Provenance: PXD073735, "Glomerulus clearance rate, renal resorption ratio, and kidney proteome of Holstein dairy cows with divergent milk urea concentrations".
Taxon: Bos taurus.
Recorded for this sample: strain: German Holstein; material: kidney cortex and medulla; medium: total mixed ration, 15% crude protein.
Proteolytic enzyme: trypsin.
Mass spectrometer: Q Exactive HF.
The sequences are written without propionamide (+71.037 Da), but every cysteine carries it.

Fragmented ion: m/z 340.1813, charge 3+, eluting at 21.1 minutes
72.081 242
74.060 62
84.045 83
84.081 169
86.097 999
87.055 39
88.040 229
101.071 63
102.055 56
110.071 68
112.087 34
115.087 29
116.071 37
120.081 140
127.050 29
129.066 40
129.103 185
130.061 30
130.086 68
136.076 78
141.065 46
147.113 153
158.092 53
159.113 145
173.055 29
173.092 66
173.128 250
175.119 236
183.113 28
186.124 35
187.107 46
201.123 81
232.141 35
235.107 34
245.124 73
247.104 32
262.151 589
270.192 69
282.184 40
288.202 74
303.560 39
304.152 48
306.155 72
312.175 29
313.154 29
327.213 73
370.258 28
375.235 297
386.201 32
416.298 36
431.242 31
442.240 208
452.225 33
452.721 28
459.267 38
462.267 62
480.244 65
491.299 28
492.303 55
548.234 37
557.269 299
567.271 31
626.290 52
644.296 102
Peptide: RLGDDSLSR (confidence 0.99)
PTMs: none; Bond coverage: 7 of 8; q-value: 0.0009; Precursor neutral mass: 1017.522 Da; Residues whose order the peaks leave open: R1-L2
Peak labels: 86.097 Imm-L/I, 88.040 Imm-D, 112.087 Imm-R-NH3, 158.092 y1-NH3, 173.055 int GD, 173.128 int SL-CO, 175.119 y1, 183.113 int SL-H2O, 201.123 int SL, 245.124 y2-NH3, 262.151 y2, 270.192 b2, 327.213 b3, 375.235 y3, 442.240 b4, 462.267 y4, 557.269 b5, 626.290 b6-H2O, 644.296 b6